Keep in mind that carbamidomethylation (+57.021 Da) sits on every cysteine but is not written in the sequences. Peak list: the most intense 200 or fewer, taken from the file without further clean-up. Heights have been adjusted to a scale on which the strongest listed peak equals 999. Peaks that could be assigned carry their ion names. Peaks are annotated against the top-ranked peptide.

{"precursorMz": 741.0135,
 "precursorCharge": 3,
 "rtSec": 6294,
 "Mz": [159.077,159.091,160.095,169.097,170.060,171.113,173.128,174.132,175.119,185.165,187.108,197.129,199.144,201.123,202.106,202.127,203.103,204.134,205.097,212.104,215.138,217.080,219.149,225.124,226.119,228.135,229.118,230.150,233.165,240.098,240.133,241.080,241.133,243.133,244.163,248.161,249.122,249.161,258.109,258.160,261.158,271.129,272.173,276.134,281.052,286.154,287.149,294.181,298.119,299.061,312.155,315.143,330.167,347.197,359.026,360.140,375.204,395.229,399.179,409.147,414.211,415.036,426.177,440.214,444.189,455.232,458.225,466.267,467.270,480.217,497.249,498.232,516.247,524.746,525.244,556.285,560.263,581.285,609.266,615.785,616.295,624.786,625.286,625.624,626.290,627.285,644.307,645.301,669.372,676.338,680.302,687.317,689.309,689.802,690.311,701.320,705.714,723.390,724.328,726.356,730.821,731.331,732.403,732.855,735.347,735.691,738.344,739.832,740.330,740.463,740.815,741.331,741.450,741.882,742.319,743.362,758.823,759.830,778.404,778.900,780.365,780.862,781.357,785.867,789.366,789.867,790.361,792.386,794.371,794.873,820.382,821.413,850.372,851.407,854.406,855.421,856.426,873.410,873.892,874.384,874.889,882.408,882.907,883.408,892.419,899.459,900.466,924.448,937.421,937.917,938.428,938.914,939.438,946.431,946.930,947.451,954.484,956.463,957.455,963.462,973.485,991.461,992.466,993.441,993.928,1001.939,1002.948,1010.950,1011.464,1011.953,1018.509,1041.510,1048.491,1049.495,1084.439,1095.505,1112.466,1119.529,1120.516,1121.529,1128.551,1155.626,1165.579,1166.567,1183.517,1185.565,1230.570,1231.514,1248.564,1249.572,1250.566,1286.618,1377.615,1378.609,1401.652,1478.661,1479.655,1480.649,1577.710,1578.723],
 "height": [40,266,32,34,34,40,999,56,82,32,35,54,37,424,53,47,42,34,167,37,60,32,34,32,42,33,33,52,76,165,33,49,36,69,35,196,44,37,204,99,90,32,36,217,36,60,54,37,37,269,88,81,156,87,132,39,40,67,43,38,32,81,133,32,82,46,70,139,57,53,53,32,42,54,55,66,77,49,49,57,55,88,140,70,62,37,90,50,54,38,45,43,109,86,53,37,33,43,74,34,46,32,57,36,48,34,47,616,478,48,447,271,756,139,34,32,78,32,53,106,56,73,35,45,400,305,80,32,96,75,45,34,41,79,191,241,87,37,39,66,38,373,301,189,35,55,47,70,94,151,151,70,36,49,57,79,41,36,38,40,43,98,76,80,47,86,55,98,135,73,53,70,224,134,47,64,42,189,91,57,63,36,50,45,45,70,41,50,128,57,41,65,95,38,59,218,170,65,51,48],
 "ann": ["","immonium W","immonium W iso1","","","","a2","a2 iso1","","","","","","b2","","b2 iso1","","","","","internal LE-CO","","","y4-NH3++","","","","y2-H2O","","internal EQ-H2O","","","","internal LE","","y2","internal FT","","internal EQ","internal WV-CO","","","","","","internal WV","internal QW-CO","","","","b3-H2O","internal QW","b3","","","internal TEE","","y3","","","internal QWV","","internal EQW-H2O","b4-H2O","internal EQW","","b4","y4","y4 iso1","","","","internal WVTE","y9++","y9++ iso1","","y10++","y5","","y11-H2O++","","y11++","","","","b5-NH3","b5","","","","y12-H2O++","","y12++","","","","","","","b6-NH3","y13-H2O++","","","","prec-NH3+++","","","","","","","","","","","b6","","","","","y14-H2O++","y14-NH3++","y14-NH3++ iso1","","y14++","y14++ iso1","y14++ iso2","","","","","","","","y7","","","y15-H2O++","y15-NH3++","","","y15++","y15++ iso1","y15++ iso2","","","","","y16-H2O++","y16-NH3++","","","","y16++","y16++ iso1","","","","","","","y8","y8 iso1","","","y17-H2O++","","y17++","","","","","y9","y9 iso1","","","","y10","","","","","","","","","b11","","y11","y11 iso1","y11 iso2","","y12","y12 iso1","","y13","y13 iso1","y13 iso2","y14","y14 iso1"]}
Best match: SLEQWVTEEAGHLCDAFTK - almost certain
PTMs: only the fixed ones
Molecular formula: C97H145N25O33S
Monoisotopic mass: 2220.0157 Da
Mass error: +1.3 ppm
Intensity explained: 48%
Backbone bonds with an ion: 15 of 18
Protein's organism: Mus musculus
Order not shown by the fragments: S1-L2, L13-C14, T18-K19

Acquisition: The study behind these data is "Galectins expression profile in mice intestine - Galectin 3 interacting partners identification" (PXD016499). In terms of species, the sample is from Mus musculus. Recorded for this sample: strain: C57BL/6; material: jejunum enterocytes. Digestion was done with trypsin. Fragmentation technique: HCD.